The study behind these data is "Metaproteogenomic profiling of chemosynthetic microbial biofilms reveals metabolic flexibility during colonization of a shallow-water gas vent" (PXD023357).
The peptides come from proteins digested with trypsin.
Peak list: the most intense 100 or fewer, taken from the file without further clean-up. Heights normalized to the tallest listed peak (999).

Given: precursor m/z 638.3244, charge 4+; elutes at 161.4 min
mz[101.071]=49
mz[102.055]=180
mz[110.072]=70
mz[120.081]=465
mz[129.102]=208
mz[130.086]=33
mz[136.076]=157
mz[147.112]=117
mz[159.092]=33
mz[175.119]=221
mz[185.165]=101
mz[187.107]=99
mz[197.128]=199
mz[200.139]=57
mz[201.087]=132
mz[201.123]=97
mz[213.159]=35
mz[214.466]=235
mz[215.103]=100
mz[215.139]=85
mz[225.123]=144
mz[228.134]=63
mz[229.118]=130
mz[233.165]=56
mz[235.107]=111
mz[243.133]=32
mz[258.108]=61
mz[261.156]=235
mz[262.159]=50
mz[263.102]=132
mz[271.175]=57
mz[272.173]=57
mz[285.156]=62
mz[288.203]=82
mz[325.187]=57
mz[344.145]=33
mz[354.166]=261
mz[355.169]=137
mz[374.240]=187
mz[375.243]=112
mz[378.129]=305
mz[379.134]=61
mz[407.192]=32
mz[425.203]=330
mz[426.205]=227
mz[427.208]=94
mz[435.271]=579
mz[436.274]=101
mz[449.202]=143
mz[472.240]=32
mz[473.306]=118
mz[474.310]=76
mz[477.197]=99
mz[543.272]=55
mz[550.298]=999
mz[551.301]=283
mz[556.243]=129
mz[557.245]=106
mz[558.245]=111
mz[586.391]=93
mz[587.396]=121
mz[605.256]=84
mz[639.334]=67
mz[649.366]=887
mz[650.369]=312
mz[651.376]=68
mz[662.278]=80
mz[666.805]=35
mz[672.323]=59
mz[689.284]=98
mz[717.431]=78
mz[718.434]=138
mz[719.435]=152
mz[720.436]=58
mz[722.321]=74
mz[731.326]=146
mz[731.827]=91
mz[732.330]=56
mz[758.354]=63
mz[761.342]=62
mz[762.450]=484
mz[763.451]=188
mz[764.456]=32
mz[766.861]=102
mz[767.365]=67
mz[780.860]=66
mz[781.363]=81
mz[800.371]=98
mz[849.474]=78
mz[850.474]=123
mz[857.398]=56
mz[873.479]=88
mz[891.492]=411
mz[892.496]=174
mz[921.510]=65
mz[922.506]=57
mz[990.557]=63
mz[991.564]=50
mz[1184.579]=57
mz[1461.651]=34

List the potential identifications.
- FDDVQGVQEAKDEVVEIVDFLR (prob. 99%)

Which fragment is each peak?
ion	m/z
imm(Q)	101.07
imm(E)	102.06
imm(F)	120.08
y1	175.12
IV-CO internal	185.17
DV-CO internal	187.11
AK internal	200.14
EA internal	201.09
EV-CO internal	201.12
IV internal	213.16
DV internal	215.10
EI-CO internal	215.14
EI-H2O internal	225.12
VQ internal	228.13
EV internal	229.12
a2	235.11
EI internal	243.13
QE internal	258.11
b2	263.10
y2-NH3	271.18
VQG internal	285.16
y2	288.20
y5^2	325.19
DEV internal	344.15
b3	378.13
b3 13C	379.13
y3	435.27
y3 13C	436.27
a4	449.20
KDEV internal	472.24
b4	477.20
y4	550.30
y4 13C	551.30
b5	605.26
y5	649.37
y5 13C	650.37
y5 13C2	651.38
b6	662.28
b12^2	666.81
b13-H2O^2	722.32
b13^2	731.33
b13^2 13C	731.83
b13^2 13C2	732.33
b7	761.34
y6	762.45
y6 13C	763.45
y6 13C2	764.46
b14^2	780.86
b14^2 13C	781.36
y7-H2O	873.48
y7	891.49
y7 13C	892.50
y8	990.56
y8 13C	991.56
b13	1461.65

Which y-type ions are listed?
y1, y2, y3, y4, y5, y6, y7 and y8.

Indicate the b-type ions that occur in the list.
b2, b3, b4, b5, b6, b7, b12, b13 and b14.

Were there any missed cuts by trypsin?
No cut occurred after K11, so the count is 1.

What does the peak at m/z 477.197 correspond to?
The ion b4 accounts for m/z 477.197: the first 4 residues (FDDV), charge 1+.